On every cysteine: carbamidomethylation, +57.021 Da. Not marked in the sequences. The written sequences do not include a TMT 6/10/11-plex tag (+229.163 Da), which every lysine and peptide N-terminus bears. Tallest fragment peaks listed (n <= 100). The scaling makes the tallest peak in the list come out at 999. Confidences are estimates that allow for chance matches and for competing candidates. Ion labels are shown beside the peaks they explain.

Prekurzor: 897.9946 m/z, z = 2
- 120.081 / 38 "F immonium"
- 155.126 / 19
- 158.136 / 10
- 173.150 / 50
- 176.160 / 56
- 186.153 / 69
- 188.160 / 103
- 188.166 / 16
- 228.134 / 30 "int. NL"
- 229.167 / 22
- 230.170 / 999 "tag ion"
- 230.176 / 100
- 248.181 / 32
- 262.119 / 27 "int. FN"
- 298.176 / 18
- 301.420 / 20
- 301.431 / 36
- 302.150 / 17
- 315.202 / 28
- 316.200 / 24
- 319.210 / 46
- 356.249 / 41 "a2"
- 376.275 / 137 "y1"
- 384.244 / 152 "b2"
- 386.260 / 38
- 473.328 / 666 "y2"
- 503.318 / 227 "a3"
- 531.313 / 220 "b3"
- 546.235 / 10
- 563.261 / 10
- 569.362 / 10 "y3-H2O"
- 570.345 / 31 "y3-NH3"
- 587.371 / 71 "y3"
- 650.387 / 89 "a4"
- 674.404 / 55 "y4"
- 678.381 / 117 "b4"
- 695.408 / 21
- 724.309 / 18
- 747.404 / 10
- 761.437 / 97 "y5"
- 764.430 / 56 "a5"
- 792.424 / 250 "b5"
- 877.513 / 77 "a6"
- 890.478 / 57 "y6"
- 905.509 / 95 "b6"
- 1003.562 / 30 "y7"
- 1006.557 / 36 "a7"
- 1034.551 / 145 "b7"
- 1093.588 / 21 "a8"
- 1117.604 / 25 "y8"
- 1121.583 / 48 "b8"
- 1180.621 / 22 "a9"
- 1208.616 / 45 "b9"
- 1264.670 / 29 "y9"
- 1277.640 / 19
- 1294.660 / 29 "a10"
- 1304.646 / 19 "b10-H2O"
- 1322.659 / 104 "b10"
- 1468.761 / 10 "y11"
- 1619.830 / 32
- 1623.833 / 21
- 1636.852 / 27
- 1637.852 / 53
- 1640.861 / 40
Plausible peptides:
1. PGFFNLESSNPK	very high
Backbone bonds with an ion: 11 of 11
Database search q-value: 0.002
Protein match: Laminin subunit gamma-1 (Lamc1, P02468)
Position in protein: 477-488
Residues the ladder does not order: none

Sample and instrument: Source species: Mus musculus. Sample conditions: run type: fraction series; material: hippocampus; time: 12 months of age; extract: RIPA-insoluble fraction (8 M urea, 2% SDS); tmt mix: wild type and N40K transgenic; fraction: 29. The proteins were cleaved with trypsin. Setup: Q Exactive HF, HCD.